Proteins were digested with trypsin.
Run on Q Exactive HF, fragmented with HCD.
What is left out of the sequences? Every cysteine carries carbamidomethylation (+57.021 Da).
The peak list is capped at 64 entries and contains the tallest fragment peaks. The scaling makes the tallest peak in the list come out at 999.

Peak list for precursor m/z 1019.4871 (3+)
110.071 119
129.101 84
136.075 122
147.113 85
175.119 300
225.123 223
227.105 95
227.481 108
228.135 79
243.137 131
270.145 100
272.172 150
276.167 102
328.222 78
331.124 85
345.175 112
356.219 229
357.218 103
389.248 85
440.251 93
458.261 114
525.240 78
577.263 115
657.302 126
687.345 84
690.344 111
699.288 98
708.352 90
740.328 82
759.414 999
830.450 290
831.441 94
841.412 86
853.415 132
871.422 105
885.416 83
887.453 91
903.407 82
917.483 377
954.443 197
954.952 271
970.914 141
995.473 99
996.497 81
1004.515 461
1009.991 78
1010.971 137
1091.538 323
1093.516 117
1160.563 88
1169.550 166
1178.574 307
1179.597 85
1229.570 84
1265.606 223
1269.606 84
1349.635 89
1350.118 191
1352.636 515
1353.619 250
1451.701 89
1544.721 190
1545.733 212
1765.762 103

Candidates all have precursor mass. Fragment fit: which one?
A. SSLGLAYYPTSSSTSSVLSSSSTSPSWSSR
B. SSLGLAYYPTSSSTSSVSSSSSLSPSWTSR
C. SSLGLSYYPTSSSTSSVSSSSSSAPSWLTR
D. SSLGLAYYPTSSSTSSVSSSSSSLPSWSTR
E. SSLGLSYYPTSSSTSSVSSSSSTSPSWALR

Answer: C

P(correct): 99%
Ion assignments: 136.075 (imm. Y), 175.119 (y1), 270.145 (b3-18), 276.167 (y2), 345.175 (b4), 389.248 (y3), 440.251 (b5-18), 458.261 (b5), 690.344 (b7-18), 708.352 (b7), 759.414 (y6), 830.450 (y7), 853.415 (b8-18), 871.422 (b8), 917.483 (y8), 1004.515 (y9), 1091.538 (y10), 1093.516 (y22^2+), 1160.563 (y11-18), 1178.574 (y11), 1265.606 (y12), 1352.636 (y13), 1451.701 (y14)